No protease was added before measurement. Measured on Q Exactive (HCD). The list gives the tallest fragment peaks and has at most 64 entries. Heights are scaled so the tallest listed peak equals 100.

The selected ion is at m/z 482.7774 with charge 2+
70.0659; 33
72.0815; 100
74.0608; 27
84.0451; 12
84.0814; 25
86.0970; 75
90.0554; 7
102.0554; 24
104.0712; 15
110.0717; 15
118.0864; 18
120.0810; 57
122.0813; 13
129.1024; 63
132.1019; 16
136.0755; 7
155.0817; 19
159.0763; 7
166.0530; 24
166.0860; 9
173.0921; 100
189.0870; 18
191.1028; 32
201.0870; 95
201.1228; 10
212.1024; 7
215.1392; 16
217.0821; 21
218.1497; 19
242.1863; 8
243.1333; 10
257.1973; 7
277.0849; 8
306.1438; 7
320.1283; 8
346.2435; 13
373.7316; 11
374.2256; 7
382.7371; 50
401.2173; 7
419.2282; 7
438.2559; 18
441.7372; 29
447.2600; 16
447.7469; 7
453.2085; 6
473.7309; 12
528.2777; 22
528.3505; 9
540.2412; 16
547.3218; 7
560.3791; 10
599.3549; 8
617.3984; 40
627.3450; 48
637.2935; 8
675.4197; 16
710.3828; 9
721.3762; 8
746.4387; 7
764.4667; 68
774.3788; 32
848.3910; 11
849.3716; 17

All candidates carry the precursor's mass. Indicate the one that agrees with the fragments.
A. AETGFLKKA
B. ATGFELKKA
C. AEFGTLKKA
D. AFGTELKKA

C, which is AEFGTLKKA. Matched b and y fragment ions: 8 for A, 6 for B, 10 for C and 6 for D.

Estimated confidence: 0.99
Ion assignments: Imm-T at 74.0608, Imm-E-H2O at 84.0451, Imm-K-NH3 at 84.0814, Imm-L/I at 86.0970, y1 at 90.0554, Imm-E at 102.0554, Imm-F at 120.0810, internal GT at 159.0763, a2 at 173.0921, b2 at 201.0870, y2-NH3 at 201.1228, internal TL at 215.1392, y2 at 218.1497, internal LK at 242.1863, internal KK at 257.1973, internal FGT at 306.1438, y3 at 346.2435, y7-H2O^2 at 373.7316, y7-NH3^2 at 374.2256, y7^2 at 382.7371, internal FGTL at 419.2282, b8^2 at 438.2559, y8^2 at 447.2600, y5 at 560.3791, y6 at 617.3984, y7 at 764.4667
Likely co-fragmented peptide: SEVHSPPNV/2 at m/z 483.24, with y1 at 118.0864, b2 at 217.0821, b4 at 453.2085, b5 at 540.2412, b6 at 637.2935, b8 at 848.3910